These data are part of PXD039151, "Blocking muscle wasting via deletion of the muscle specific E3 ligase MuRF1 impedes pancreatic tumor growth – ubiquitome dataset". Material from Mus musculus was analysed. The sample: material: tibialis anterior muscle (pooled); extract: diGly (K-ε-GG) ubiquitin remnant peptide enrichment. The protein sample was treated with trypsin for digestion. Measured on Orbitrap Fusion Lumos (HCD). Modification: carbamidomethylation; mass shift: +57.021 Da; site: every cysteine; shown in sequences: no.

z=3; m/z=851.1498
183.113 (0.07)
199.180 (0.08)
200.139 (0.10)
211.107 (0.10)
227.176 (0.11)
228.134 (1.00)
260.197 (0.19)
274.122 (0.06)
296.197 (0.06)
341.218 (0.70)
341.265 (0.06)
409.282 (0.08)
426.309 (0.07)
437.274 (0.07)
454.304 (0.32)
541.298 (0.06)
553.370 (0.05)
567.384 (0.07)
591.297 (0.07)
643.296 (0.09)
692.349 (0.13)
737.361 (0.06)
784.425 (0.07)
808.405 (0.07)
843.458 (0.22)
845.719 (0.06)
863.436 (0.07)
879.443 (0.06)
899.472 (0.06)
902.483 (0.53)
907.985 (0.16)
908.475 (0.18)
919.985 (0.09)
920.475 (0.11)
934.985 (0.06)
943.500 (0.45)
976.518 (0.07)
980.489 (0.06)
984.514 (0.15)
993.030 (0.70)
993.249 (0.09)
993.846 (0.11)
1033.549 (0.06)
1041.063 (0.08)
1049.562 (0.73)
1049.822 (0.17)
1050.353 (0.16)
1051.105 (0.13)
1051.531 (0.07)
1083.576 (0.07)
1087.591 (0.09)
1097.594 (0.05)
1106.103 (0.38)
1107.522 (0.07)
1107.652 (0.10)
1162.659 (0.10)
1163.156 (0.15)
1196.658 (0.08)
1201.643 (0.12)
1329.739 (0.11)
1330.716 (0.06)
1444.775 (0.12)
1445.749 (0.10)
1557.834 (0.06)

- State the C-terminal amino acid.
  The residue is lysine (K).

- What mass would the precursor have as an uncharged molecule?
  The expression (m/z − 1.00728) × 3 evaluates to 2550.428 Da.

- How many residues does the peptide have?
  Length: 24 residues.

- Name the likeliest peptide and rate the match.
    LNIIIVAEGAIDKNGKPITSEDIK (99%)

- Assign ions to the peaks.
  internal-II-CO: 199.18
a2: 200.14
b2-NH3: 211.11
internal-II: 227.18
b2: 228.13
y2: 260.20
b3: 341.22
a4: 426.31
b4-NH3: 437.27
b4: 454.30
b5: 567.38
y5: 591.30
internal-PITSED: 643.30
y6: 692.35
y16 2+: 843.46
y17-NH3 2+: 899.47
y8: 902.48
y17 2+: 907.99
y18-NH3 2+: 934.99
y18 2+: 943.50
y19-NH3 2+: 984.51
y19 2+: 993.03
y20-NH3 2+: 1041.06
y20 2+: 1049.56
y10: 1087.59
y21-NH3 2+: 1097.59
y21 2+: 1106.10
y22 2+: 1162.66
y22 2+ isotope: 1163.16
y11: 1201.64
y12: 1329.74
y13: 1444.78
y14: 1557.83